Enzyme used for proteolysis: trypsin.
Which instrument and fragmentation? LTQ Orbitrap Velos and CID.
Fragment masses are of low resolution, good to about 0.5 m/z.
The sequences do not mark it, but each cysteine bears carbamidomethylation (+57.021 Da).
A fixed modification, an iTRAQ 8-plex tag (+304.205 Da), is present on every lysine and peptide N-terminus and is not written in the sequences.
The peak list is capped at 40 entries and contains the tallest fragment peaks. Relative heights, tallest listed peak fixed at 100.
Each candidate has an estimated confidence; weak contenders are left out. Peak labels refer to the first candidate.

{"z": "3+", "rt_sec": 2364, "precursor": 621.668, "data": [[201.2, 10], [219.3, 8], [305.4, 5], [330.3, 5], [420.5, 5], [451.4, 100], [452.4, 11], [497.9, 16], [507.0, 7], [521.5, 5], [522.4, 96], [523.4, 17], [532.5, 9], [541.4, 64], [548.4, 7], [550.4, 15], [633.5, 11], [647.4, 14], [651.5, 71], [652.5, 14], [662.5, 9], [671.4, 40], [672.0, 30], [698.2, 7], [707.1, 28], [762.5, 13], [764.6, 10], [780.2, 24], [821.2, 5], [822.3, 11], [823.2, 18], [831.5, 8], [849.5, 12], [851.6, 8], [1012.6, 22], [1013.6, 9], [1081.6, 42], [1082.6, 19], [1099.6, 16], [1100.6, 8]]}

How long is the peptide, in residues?
Length: 11 residues.

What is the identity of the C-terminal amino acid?
K, lysine.

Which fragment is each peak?
451.4,y1
522.4,y2
651.5,y3
764.6,y4
851.6,y5
420.5,b1
548.4,b2
647.4,b3
762.5,b4
849.5,b5
1012.6,b6
507.0,b6²⁺
1099.6,b7
550.4,b7²⁺
671.4,b9²⁺
707.1,b10²⁺
633.5,y3-H2O
831.5,b5-H2O
497.9,b6-H2O²⁺
1081.6,b7-H2O
541.4,b7-H2O²⁺
662.5,b9-H2O²⁺
452.4,y1+i
523.4,y2+i
652.5,y3+i
1013.6,b6+i
1082.6,b7-H2O+i
1100.6,b7+i

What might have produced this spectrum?
- DQVDSYSLEAK (confidence 99%)

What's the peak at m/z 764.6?
Ion: y4. m/z: 764.6. Corresponds to the last 4 residues (LEAK), charge 1+.